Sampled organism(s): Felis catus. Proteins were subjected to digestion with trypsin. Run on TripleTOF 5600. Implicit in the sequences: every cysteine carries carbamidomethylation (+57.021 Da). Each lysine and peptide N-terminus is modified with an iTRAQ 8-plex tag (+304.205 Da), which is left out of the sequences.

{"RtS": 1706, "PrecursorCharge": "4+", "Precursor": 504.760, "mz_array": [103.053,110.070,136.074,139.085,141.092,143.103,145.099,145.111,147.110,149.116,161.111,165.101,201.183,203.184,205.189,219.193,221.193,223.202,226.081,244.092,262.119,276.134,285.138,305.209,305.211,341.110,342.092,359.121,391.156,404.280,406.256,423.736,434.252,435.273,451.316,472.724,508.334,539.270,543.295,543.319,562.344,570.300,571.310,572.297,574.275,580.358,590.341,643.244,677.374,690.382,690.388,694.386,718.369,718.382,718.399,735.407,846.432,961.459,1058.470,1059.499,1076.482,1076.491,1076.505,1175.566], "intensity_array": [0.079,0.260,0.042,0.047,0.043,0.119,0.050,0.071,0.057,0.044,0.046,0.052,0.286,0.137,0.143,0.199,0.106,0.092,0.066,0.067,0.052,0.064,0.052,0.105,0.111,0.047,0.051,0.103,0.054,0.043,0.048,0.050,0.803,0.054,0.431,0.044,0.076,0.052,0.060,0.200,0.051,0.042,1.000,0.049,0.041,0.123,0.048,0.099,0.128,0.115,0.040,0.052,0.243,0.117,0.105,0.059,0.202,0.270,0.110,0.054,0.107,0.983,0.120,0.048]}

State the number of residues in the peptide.
11 residues long.

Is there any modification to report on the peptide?
Modifications to report: none.

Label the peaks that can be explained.
y1 = 451.32, y2 = 580.36, b1 = 434.25, b2 = 571.31, b3 = 718.38, b4 = 846.43, b5 = 961.46, b6 = 1076.49, b7 = 1175.57, y2-H2O = 562.34, y3-NH3 = 677.37, b5-NH3++ = 472.72, b6-H2O = 1058.47, a1 = 406.26, a2 = 543.32, a3 = 690.39, int(QD) = 244.09, int(FN) = 262.12, int(FQ) = 276.13, H immonium = 110.07, cleaved tag = 305.21

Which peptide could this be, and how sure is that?
EHFQDDVFNEK (0.99)

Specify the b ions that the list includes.
b1, b2, b3, b4, b5, b6 and b7.

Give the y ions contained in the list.
y1 and y2.

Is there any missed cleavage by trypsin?
None were missed.